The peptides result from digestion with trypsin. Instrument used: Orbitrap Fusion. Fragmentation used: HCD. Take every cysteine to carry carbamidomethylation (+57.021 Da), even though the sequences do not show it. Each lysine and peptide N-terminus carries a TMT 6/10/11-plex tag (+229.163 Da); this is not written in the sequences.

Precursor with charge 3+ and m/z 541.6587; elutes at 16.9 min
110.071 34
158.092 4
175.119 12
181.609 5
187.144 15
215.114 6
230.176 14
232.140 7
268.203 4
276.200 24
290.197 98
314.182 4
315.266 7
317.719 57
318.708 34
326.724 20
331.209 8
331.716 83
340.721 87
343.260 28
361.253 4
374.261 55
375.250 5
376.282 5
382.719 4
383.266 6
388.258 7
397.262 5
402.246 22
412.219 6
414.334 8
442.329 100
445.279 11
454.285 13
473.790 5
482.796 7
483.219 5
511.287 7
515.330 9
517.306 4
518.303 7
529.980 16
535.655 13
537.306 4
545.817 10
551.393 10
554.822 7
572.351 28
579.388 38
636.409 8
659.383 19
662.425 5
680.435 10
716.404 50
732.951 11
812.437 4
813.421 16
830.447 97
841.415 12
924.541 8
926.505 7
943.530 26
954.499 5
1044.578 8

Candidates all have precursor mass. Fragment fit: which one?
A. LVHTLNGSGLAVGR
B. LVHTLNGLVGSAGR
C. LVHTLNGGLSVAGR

It's A: LVHTLNGSGLAVGR. b and y ions matched to peaks: 21 for A, 16 for B and 17 for C.

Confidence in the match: 0.99
Assignments: 442.329 b2+; 290.197 b3++; 830.447 y9+; 340.721 b4++; 331.716 b4-H2O++; 716.404 y8+; 579.388 b3+; 110.071 imm. H; 343.260 b1+; 572.351 y6+; 943.530 y10+; 402.246 y4+; 659.383 y7+; 813.421 y9-NH3+; 454.285 b6++; 535.655 prec-H2O+++; 175.119 y1+; 445.279 b6-H2O++; 680.435 b4+; 545.817 b9-H2O++; 551.393 a3+; 515.330 y5+; 414.334 a2+; 1044.578 y11+; 331.209 y3+; 232.140 y2+; 482.796 b7++; 388.258 b5-H2O++; 554.822 b9++; 315.266 a1+; 926.505 y10-NH3+; 215.114 y2-NH3+; 473.790 b7-H2O++; 397.262 b5++; 662.425 b4-H2O+; 517.306 b8-H2O++; 314.182 y3-NH3+; 158.092 y1-NH3+; 812.437 y9-H2O+